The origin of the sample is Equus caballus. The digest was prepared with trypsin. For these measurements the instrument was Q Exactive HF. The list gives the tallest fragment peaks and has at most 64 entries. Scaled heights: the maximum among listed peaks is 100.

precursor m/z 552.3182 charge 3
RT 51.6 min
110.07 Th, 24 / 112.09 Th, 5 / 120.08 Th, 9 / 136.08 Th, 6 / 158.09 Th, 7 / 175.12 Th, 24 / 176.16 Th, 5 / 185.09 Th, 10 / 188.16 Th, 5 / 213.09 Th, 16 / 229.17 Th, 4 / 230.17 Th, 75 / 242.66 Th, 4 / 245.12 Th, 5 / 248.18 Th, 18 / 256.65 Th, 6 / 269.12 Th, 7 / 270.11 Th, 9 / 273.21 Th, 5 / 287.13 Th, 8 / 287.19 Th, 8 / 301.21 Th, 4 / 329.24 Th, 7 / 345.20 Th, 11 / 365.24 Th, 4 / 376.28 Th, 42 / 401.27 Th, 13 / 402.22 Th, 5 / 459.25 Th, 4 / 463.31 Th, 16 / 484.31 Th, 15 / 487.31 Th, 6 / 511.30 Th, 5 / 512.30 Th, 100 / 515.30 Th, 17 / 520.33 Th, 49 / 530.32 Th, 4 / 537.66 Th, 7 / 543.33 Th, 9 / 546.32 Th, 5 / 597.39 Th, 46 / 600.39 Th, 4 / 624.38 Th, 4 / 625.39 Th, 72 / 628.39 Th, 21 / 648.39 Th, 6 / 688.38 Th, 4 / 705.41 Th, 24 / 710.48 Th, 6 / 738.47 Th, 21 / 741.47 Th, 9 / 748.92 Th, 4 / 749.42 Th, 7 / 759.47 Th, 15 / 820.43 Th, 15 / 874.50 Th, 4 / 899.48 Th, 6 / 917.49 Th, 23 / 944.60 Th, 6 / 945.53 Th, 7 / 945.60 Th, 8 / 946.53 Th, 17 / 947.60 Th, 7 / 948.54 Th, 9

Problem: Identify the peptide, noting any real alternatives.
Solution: [+229.1629]-GPQILPDGQGSK[+229.1629] [99%]

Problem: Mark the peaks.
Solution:
y1 +K[+229.1629] 376.28
y2 +S 463.31
y3 +G 520.33
y4 +Q 648.39
y5 +G 705.41
y6 +D 820.43
y7 +P 917.49
y7²⁺ 459.25
b1 +[+229.1629]-G 287.19
b3 +PQ 512.30
b4 +I 625.39
b5 +L 738.47
y5-NH3 688.38
y7-H2O 899.48
a3 484.31
a4 597.39
a5 710.48
precursor-H2O³⁺ 546.32
internal PD-CO 185.09
internal PD 213.09
internal PDG 270.11
intact tag 230.17
Likely interfering peptide: [+229.1629]-DGLILTSR/2 at m/z 552.33, with y1 175.12, b2 402.22, b3 515.30, b4 628.39, b5 741.47, y7 759.47